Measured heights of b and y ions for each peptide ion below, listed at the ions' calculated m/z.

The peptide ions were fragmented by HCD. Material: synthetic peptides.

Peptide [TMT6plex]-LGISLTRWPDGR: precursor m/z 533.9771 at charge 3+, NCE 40
175.119 120 y1
222.614 20 y4++
232.140 999 y2
343.254 80 b1
347.167 30 y3
400.276 150 b2
444.220 170 y4
485.816 130 b7++
513.360 160 b3
544.286 10 y9++
578.856 20 b8++
600.392 210 b4
629.339 40 y11++
630.299 120 y5
684.896 250 b10++
713.476 60 b5
814.524 50 b6

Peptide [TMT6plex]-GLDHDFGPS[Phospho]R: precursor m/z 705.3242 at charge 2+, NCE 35
175.119 340 y1
287.192 140 b1
384.198 140 b5++
400.276 100 b2
486.243 90 b7++
515.303 999 b3
767.389 899 b5
914.457 100 b6
971.478 120 b7

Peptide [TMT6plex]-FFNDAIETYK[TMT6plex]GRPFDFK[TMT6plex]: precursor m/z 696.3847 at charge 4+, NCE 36
376.276 344 y1
377.239 328 b1
441.750 115 y5++
484.962 16 y8+++
519.800 16 y6++
523.344 770 y2
524.307 98 b2
539.317 82 y9+++
548.311 98 y7++
572.999 491 y10+++
616.014 180 y11+++
634.349 508 b12+++
638.371 279 y3
653.708 131 y12+++
677.387 868 y13+++
715.723 115 b14+++
726.940 131 y8++
753.377 999 b4
753.744 131 y15+++
754.065 917 b15+++
785.440 65 y4
802.767 393 y16+++
803.088 410 b16+++
808.472 213 y9++
824.414 720 b5
844.458 115 b10++
858.995 393 y10++
882.492 540 y5
923.517 590 y11++
937.498 311 b6
980.059 180 y12++
1015.577 98 y13++
1066.541 180 b7
1073.091 49 y14++
1130.112 65 y15++
1130.594 115 b15++
1167.588 33 b8
1203.646 65 y16++
1204.128 49 b16++

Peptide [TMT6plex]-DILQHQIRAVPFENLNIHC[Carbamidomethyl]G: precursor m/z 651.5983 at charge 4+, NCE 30
236.070 200 y2
345.197 70 b1
373.129 330 y3
411.914 30 b8+++
418.745 60 b5++
435.593 60 b9+++
458.281 100 b2
468.616 410 b10+++
482.774 80 b6++
486.213 80 y4
500.966 170 b11+++
549.989 100 b12+++
571.365 140 b3
593.003 140 b13+++
600.256 240 y5
617.367 70 b8++
631.018 170 b14+++
652.885 999 b9++
699.424 140 b4
702.420 589 b10++
713.340 110 y6
750.946 40 b11++
824.480 180 b12++
827.383 150 y7
889.002 170 b13++
946.023 150 b14++
952.981 40 y16++
956.425 70 y8
1059.587 30 b16++

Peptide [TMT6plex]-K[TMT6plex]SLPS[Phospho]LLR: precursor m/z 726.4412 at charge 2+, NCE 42
175.119 999 y1
288.203 100 y2
401.287 140 y3
587.428 310 b1
674.460 370 b2
787.544 340 b3

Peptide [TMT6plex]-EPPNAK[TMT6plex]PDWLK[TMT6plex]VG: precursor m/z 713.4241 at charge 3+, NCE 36
359.213 999 b1
456.266 90 b2
532.366 180 y3
548.332 490 b6++
645.450 90 y4
654.372 609 b8++
667.361 50 b4
700.937 60 y8++
736.456 80 y9++
747.411 50 b9++
793.477 60 y10++
803.953 110 b10++
831.529 450 y5
842.003 210 y11++
890.530 919 y12++
946.556 60 y6
1043.609 390 y7
1095.656 20 b6

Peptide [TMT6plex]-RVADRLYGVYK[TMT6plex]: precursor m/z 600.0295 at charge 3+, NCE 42
193.639 36 b1++
278.692 36 b3++
336.206 357 b4++
376.276 874 y1
386.271 303 b1
414.256 196 b5++
539.339 999 y2
556.377 54 b3
564.342 464 y7++
580.841 54 b8++
621.856 143 y8++
630.375 107 b9++
638.407 196 y3
657.374 71 y9++
671.404 606 b4
695.429 660 y4
706.909 196 y10++
711.906 107 b10++
858.492 303 y5
971.576 214 y6
1242.704 54 y8

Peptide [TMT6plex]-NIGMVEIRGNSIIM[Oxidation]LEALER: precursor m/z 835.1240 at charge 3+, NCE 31
175.119 400 y1
488.283 200 y4
815.951 999 y14++
873.470 799 b6
1008.545 200 b16++

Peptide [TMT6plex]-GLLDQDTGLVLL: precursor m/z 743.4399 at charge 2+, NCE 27
132.102 13 y1
245.186 468 y2
344.254 51 y3
400.276 13 b2
513.360 63 b3
628.387 76 b4
756.445 51 b5
871.472 101 b6
972.520 89 b7
973.520 25 y9
1029.541 999 b8
1142.625 809 b9
1241.694 519 b10
1354.778 13 b11

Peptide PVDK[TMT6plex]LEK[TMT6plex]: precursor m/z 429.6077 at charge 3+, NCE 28
197.128 120 b2
312.155 80 b3
335.210 370 b4++
376.276 260 y1
391.752 130 b5++
456.274 60 b6++
488.334 220 y4++
505.318 250 y2
545.847 999 y5++
595.381 340 y6++
618.402 110 y3

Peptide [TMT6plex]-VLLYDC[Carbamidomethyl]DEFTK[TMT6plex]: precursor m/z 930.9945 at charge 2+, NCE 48
329.239 999 b1
376.276 160 y1
442.323 480 b2
477.323 80 y2
555.407 120 b3
624.392 30 y3
718.470 20 b4
753.434 20 y4
833.497 30 b5
1108.555 10 b7

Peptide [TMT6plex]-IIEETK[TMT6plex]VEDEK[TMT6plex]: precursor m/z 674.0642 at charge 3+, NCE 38
343.254 999 b1
376.276 666 y1
456.338 333 b2
505.318 916 y2
585.381 250 b3
586.868 333 b6++
603.361 166 y6++
620.345 333 y3
636.402 166 b7++
653.885 250 y7++
700.924 250 b8++
714.424 250 b4
718.406 250 y8++
749.388 333 y4
758.437 749 b9++
782.927 333 y9++
815.471 83 b5
822.958 166 b10++
839.469 666 y10++
848.456 250 y5

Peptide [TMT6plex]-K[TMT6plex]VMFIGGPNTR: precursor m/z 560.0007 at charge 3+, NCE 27
175.119 929 y1
294.218 400 b1++
343.752 599 b2++
409.272 999 b3++
482.806 919 b4++
567.859 320 b6++
587.428 130 b1
596.370 420 b7++
601.305 809 y6
701.918 380 b9++
714.389 390 y7
752.442 599 b10++
861.458 559 y8
992.498 200 y9
1091.567 180 y10

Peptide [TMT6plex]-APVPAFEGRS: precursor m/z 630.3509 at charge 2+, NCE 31
301.207 519 b1
319.172 200 y3
382.190 30 y7++
398.260 30 b2
448.215 10 y4
497.328 230 b3
577.830 150 b9++
595.283 20 y5
665.418 150 b5
763.373 240 y7
812.487 90 b6
862.442 30 y8
941.529 200 b7
959.495 999 y9
998.551 40 b8